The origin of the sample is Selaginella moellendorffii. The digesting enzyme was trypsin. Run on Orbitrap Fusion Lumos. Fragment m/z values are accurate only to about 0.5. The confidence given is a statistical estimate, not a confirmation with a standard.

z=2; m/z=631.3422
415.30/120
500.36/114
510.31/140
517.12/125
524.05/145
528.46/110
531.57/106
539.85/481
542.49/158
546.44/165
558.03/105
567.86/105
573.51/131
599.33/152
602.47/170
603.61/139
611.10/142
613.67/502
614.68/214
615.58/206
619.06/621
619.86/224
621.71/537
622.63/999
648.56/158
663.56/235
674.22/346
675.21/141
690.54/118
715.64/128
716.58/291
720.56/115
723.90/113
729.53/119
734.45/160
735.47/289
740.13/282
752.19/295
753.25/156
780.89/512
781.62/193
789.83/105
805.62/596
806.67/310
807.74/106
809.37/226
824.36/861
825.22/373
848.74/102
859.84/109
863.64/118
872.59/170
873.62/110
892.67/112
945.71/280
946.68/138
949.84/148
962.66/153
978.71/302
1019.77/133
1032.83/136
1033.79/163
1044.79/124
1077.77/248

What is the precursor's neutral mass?
1260.670 Da; that is (m/z − 1.00728) times 2.

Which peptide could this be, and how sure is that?
  AIVDFSSPNIAK (0.85)
  ALVDFSSPNIAK (0.10)
These differ only by I and L, which have the same mass.

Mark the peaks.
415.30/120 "?"
500.36/114 "?"
510.31/140 "?"
517.12/125 "?"
524.05/145 "?"
528.46/110 "b5-H2O"
531.57/106 "?"
539.85/481 "?"
542.49/158 "y5"
546.44/165 "b5"
558.03/105 "?"
567.86/105 "?"
573.51/131 "?"
599.33/152 "?"
602.47/170 "?"
603.61/139 "?"
611.10/142 "?"
613.67/502 "?"
614.68/214 "?"
615.58/206 "?"
619.06/621 "?"
619.86/224 "?"
621.71/537 "?"
622.63/999 "precursor-H2O 2+"
648.56/158 "?"
663.56/235 "?"
674.22/346 "?"
675.21/141 "?"
690.54/118 "?"
715.64/128 "?"
716.58/291 "y7"
720.56/115 "b7"
723.90/113 "?"
729.53/119 "?"
734.45/160 "?"
735.47/289 "?"
740.13/282 "?"
752.19/295 "?"
753.25/156 "?"
780.89/512 "?"
781.62/193 "?"
789.83/105 "?"
805.62/596 "?"
806.67/310 "?"
807.74/106 "?"
809.37/226 "?"
824.36/861 "?"
825.22/373 "?"
848.74/102 "?"
859.84/109 "?"
863.64/118 "y8"
872.59/170 "?"
873.62/110 "?"
892.67/112 "?"
945.71/280 "?"
946.68/138 "?"
949.84/148 "?"
962.66/153 "?"
978.71/302 "y9"
1019.77/133 "?"
1032.83/136 "?"
1033.79/163 "?"
1044.79/124 "b10"
1077.77/248 "y10"

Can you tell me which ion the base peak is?
That's precursor-H2O 2+ at m/z 622.63, in other words the whole peptide after loss of water.

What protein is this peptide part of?
arginine--tRNA ligase (SELMODRAFT_140217, D8QP34), residues 137 to 148 (other genes whose proteins hold it: 4).

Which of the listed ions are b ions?
b5, b7 and b10.

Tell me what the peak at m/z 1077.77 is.
m/z: 1077.77 | Ion: y10 | Description: the last 10 residues (VDFSSPNIAK), charge 1+